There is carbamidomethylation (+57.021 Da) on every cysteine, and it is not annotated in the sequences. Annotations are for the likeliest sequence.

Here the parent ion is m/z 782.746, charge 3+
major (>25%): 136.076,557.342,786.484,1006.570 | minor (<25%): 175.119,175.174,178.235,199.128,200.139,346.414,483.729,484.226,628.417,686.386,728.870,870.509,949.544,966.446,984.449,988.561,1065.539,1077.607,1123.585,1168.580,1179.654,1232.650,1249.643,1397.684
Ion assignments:
175.119: y1 +R
628.417: y6
786.484: y8 +GT
949.544: y9 +Y
1006.570: y10 +G
1077.607: y11 +A
984.449: b9
1168.580: b11 +LA
1397.684: b14 +TAG
988.561: y10-H2O
966.446: b9-H2O
483.729: b9-H2O++
136.076: immonium Y
484.226: b9-H2O++ iso1
Candidate: ILTHCNTGSLATAGYGTALGVIR
Probability: 0.90
Modifications: only the fixed ones | Elemental formula: C101H168N30O32S | Calculated mass: 2345.2162 Da | Share of listed intensity explained: 67% | Bonds covered: 8 of 22 | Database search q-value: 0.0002 | Neutral mass: 2345.216 Da

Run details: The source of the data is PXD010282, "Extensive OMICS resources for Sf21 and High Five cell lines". The study covers Spodoptera frugiperda and Trichoplusia ni. Enzyme: trypsin. Peaks come from MaxQuant's processed lists, in which most multiply charged fragments are given as 1+.